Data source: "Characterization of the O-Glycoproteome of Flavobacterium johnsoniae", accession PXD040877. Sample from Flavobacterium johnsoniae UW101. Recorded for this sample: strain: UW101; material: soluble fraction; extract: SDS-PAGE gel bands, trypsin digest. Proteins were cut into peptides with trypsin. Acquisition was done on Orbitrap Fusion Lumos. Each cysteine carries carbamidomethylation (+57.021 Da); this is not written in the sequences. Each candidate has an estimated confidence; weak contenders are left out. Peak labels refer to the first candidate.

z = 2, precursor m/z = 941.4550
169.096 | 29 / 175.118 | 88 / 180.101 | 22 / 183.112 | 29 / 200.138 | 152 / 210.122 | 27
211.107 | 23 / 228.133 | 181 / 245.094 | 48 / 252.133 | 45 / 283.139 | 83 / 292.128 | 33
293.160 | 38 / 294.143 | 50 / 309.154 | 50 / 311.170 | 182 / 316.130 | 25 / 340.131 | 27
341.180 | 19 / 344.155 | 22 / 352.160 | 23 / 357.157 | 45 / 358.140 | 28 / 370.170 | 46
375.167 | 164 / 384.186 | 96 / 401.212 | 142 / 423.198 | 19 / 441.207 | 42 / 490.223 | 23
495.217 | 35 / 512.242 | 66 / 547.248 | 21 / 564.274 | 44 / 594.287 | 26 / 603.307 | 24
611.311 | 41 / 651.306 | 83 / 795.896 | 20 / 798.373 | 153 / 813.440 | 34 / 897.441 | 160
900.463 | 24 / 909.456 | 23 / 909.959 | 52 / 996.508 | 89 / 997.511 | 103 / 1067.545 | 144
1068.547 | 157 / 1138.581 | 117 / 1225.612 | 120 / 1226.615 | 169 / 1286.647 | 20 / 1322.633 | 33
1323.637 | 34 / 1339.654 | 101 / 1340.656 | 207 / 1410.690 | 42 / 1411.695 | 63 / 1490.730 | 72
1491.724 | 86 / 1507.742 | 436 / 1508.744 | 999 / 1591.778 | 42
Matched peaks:
y1 +R: 175.118
y3 +PE: 401.212
y4 +Y: 564.274
y5 +S: 651.306
y6 +F: 798.373
y7 +V: 897.441
y8 +V: 996.508
y9 +A: 1067.545
y10 +A: 1138.581
y11 +S: 1225.612
y12 +N: 1339.654
y13 +A: 1410.690
y14 +P: 1507.742
b2 +NL: 228.133
b3 +M(ox): 375.167
y3-NH3: 384.186
y4-NH3: 547.248
y12-NH3: 1322.633
y14-NH3: 1490.730
b2-H2O: 210.122
b2-NH3: 211.107
b3-CH4SO: 311.170
b3-H2O: 357.157
b3-NH3: 358.140
a2: 200.138
p-CH4SO(2+): 909.456
PA internal: 169.096
M(ox)P internal: 245.094
PAN internal: 283.139
M(ox)PA internal: 316.130
ANSA internal: 344.155
PANS internal: 370.170
PANSA internal: 441.207
FSYP internal: 495.217
PANSAA internal: 512.242
y8 isotope: 997.511
y9 isotope: 1068.547
y11 isotope: 1226.615
y12-NH3 isotope: 1323.637
y13 isotope: 1411.695
y14-NH3 isotope: 1491.724
ID: NLM(ox)PANSAAVVFSYPER (very high)
Elemental formula: C83H128N22O26S
Theoretical neutral mass: 1880.9091 Da
Share of listed intensity explained: 67%
Cleavages seen: 14 of 16
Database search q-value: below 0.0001
Protein: Xaa-Pro aminopeptidase (Fjoh_0276, A5FN99)
Position in protein: 42-58
Residues whose order the peaks leave open: N1-L2, P15-E16